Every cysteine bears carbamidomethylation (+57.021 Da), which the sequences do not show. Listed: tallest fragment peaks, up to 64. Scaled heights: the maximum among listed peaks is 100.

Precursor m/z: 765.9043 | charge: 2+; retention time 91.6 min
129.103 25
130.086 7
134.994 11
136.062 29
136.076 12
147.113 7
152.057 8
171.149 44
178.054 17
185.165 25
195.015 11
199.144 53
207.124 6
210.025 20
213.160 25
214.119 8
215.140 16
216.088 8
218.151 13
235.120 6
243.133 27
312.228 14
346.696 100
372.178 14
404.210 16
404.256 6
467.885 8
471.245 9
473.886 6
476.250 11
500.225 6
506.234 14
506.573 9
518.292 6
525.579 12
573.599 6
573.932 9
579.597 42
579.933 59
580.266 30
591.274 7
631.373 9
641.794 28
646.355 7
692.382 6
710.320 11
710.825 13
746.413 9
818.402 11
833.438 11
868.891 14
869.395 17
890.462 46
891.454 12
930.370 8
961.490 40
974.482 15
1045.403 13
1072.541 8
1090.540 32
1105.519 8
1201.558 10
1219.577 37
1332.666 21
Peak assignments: 129.103 is y1-H2O+, 130.086 is y1-NH3+, 147.113 is y1+, 171.149 is a2+, 199.144 is b2+, 218.151 is y2+, 312.228 is b3+, 372.178 is internal LEE, 404.256 is y4+, 471.245 is internal VLEE, 518.292 is y5+, 631.373 is y6+, 746.413 is y7+, 833.438 is y8+, 890.462 is y9+, 961.490 is y10+, 1072.541 is y11-H2O+, 1090.540 is y11+, 1201.558 is y12-H2O+, 1219.577 is y12+, 1332.666 is y13+
Likeliest peptide: VVLEEAGSDLNSVAK
Certainty: 99%
Modified residues: none | Mass error: +0.2 ppm | Cleavages seen: 12 of 14 | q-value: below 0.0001

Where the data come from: The sample was obtained from Staphylococcus aureus. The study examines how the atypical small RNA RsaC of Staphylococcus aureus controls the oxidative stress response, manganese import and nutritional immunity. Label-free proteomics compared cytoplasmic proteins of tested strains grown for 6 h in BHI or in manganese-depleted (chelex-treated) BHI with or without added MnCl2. Experimental condition: material: cytoplasmic proteins; method: label-free nanoLC-MS/MS. The peptides come from proteins digested with trypsin.